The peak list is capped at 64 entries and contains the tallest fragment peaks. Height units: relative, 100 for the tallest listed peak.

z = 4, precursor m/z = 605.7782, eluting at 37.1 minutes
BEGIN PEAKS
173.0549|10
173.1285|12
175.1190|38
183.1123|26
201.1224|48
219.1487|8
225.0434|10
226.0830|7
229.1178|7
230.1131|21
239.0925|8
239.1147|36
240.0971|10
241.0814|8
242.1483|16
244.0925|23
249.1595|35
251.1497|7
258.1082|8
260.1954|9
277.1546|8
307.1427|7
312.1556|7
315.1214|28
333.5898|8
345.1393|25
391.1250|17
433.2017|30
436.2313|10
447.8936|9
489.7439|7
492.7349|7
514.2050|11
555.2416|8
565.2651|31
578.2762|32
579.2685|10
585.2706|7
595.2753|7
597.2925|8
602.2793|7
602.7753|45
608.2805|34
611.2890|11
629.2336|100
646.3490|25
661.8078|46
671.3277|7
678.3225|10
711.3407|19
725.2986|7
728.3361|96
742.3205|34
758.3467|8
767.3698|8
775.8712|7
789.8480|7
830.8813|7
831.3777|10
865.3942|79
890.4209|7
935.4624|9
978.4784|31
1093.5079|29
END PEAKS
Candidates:
1. THM[+15.9949]QDLQEVTQDLHYENFR (0.99)
Modifications: oxidation on M3 | Calculated monoisotopic mass: 2419.0863 Da | Precursor mass error: -1.1 ppm | Protein: Septin-2 (SEPTIN2, Q15019) | Location: 282-300 | Neutral mass: 2419.084 Da
Explained peaks:
BEGIN PEAKS
173.0549|10 "?"
173.1285|12 "int(VT-CO)"
175.1190|38 "y1+"
183.1123|26 "int(VT-H2O)"
201.1224|48 "int(VT)"
219.1487|8 "?"
225.0434|10 "?"
226.0830|7 "?"
229.1178|7 "int(DL)"
230.1131|21 "int(TQ)"
239.0925|8 "?"
239.1147|36 "b2+"
240.0971|10 "int(QE-H2O)"
241.0814|8 "?"
242.1483|16 "int(LQ)"
244.0925|23 "int(QD)"
249.1595|35 "?"
251.1497|7 "int(LH)"
258.1082|8 "int(QE)"
260.1954|9 "?"
277.1546|8 "?"
307.1427|7 "?"
312.1556|7 "?"
315.1214|28 "b5++"
333.5898|8 "?"
345.1393|25 "int(TQD)"
391.1250|17 "?"
433.2017|30 "y6++"
436.2313|10 "y3+"
447.8936|9 "?"
489.7439|7 "y7++"
492.7349|7 "?"
514.2050|11 "b4+"
555.2416|8 "?"
565.2651|31 "?"
578.2762|32 "?"
579.2685|10 "?"
585.2706|7 "?"
595.2753|7 "?"
597.2925|8 "?"
602.2793|7 "y9-H2O++"
602.7753|45 "y9-NH3++"
608.2805|34 "?"
611.2890|11 "y9++"
629.2336|100 "b5+"
646.3490|25 "?"
661.8078|46 "y10++"
671.3277|7 "?"
678.3225|10 "b6-CH4SO+"
711.3407|19 "y11++"
725.2986|7 "b6-NH3+"
728.3361|96 "y5+"
742.3205|34 "b6+"
758.3467|8 "?"
767.3698|8 "?"
775.8712|7 "y12++"
789.8480|7 "?"
830.8813|7 "y13-H2O++"
831.3777|10 "y13-NH3++"
865.3942|79 "y6+"
890.4209|7 "?"
935.4624|9 "?"
978.4784|31 "y7+"
1093.5079|29 "y8+"
END PEAKS

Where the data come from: Sample: Homo sapiens. Frag. method: HCD.